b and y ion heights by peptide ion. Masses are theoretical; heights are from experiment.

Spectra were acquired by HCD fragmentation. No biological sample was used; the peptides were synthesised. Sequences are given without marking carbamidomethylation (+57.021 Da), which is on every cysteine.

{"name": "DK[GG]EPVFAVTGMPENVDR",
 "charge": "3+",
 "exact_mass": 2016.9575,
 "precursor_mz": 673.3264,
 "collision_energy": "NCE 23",
 "masses": [175.119, 358.172, 365.180, 415.706, 430.700, 451.224, 487.215, 500.759, 503.257, 509.735, 551.282, 579.793, 645.313, 668.322, 683.336, 729.353, 766.382, 830.404, 860.393, 901.441, 917.415, 1000.510, 1018.462, 1101.557, 1158.579, 1289.620],
 "heights": [30, 30, 350, 30, 50, 240, 40, 140, 50, 70, 140, 90, 110, 20, 60, 999, 40, 90, 160, 330, 450, 130, 330, 30, 150, 60],
 "ann": ["y1", "b2", "y6^2", "b6^2", "y7^2", "b7^2", "b3", "b8^2", "y4", "y9^2", "b9^2", "b10^2", "b11^2", "y12^2", "b5", "y6", "y14^2", "b6", "y7", "b7", "y8", "b8", "y9", "b9", "b10", "b11"]}

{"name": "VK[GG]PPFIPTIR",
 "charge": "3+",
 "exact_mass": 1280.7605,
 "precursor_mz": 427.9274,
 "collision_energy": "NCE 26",
 "masses": [175.119, 243.655, 268.663, 288.203, 300.197, 389.251, 470.784, 486.303, 536.319, 599.388, 683.388, 796.472],
 "heights": [20, 330, 30, 20, 10, 80, 10, 999, 10, 30, 440, 70],
 "ann": ["y1", "y4^2", "b4^2", "y2", "y5^2", "y3", "y8^2", "y4", "b4", "y5", "b5", "b6"]}

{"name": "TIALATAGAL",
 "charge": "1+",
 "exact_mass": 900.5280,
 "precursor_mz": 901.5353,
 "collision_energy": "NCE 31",
 "masses": [132.102, 203.139, 215.139, 260.160, 286.176, 331.198, 399.260, 432.245, 470.297, 503.282, 571.345, 642.382, 699.404, 770.441],
 "heights": [60, 60, 300, 100, 999, 60, 320, 150, 210, 70, 90, 40, 90, 20],
 "ann": ["y1", "y2", "b2", "y3", "b3", "y4", "b4", "y5", "b5", "y6", "b6", "b7", "b8", "b9"]}

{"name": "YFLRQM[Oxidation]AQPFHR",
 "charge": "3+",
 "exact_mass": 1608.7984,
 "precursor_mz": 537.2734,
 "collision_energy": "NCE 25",
 "masses": [278.653, 311.139, 428.213, 463.731, 527.761, 556.299, 593.799, 650.341, 684.358, 723.875, 926.455, 1054.514],
 "heights": [158, 158, 53, 105, 315, 999, 105, 631, 105, 263, 105, 53],
 "ann": ["y4^2", "b2", "b6^2", "b7^2", "b8^2", "y4", "y9^2", "y10^2", "y5", "y11^2", "b7", "b8"]}

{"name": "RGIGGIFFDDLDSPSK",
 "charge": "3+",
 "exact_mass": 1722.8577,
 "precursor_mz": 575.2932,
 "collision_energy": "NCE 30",
 "masses": [147.113, 234.145, 331.198, 351.208, 418.230, 441.257, 512.235, 533.257, 554.341, 585.769, 646.341, 701.409, 761.368, 848.478, 876.395, 963.505, 1023.463, 1078.532, 1170.531],
 "heights": [30, 40, 260, 20, 240, 220, 30, 310, 999, 20, 200, 919, 370, 90, 699, 40, 410, 140, 60],
 "ann": ["y1", "y2", "y3", "b7^2", "y4", "b5", "y9^2", "y5", "b6", "y10^2", "y6", "b7", "y7", "b8", "y8", "b9", "y9", "b10", "y10"]}

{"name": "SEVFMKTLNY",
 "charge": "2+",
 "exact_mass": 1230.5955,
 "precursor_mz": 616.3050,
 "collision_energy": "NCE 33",
 "masses": [182.081, 217.082, 296.124, 316.150, 463.219, 508.268, 510.256, 594.259, 638.351, 722.354, 769.391, 823.402, 916.460, 936.486, 1015.528, 1050.529],
 "heights": [370, 999, 110, 220, 50, 100, 20, 20, 180, 10, 210, 60, 220, 20, 80, 50],
 "ann": ["y1", "b2", "y2", "b3", "b4", "y8^2", "y4", "b5", "y5", "b6", "y6", "b7", "y7", "b8", "y8", "b9"]}